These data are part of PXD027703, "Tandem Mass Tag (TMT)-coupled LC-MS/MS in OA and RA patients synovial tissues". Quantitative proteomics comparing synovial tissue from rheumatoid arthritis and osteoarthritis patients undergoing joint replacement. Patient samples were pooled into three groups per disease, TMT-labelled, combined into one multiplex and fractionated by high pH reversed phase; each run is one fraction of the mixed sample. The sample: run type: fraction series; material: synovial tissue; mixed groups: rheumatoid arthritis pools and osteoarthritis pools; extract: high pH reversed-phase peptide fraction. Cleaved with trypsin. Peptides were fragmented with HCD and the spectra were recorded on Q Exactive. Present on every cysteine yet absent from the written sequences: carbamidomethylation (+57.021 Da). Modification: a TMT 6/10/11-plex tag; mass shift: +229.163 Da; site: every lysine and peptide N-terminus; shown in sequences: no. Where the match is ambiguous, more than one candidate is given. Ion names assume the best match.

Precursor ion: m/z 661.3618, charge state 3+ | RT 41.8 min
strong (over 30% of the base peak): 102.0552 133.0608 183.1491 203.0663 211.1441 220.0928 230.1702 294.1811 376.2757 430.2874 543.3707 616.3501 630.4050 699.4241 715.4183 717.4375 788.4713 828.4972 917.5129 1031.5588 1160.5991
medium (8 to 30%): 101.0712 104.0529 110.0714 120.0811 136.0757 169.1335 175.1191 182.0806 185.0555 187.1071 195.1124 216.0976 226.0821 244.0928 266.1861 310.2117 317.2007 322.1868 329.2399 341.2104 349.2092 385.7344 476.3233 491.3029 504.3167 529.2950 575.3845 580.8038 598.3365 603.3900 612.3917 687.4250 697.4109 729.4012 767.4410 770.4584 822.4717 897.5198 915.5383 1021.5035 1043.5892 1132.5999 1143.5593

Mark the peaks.
y1 +N = 133.0608; y2 +S = 220.0928; y5 +PLV = 529.2950; y8 +PPV = 822.4717; b1 +S = 317.2007; b2 +L = 430.2874; b3 +L = 543.3707; b4 +S = 630.4050; b5 +S = 717.4375; b6 +A = 788.4713; b7 +E = 917.5129; b8 +N = 1031.5588; b9 +E = 1160.5991; y2-NH3 = 203.0663; b4-H2O = 612.3917; b5-H2O = 699.4241; b6-H2O = 770.4584; a9 = 1132.5999; internal PPV = 294.1811; internal VPL = 310.2117; internal PPVPL = 504.3167; internal PPVPLV = 603.3900; immonium E = 102.0552; cleaved tag = 230.1702

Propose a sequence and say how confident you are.
SLLSSAENEPPVPLVSN (almost certain)

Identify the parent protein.
Carbonic anhydrase 3 (CA3, P07451), residues 227 to 243.

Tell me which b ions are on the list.
b1, b2, b3, b4, b5, b6, b7, b8 and b9.

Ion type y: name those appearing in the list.
y1, y2, y5 and y8.

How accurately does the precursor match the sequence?
Referenced to the computed m/z of 661.3596, the error is +3.3 ppm.